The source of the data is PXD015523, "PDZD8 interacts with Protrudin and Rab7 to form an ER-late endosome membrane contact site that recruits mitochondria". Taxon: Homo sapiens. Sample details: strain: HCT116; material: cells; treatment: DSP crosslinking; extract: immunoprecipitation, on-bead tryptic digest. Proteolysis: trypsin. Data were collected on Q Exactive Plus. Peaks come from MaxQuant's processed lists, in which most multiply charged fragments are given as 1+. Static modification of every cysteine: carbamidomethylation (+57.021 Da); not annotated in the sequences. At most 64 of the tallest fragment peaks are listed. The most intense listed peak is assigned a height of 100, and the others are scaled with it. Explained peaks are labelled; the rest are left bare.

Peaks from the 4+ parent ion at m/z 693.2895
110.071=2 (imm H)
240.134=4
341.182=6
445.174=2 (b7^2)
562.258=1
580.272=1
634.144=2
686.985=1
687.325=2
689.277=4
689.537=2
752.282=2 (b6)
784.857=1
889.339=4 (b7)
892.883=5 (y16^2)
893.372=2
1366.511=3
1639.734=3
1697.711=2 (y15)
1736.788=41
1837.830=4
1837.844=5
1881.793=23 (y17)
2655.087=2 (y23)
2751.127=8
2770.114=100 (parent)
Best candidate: DRDYSDHPSGGSYRDSYESYGNSR 60% / something unlisted 40%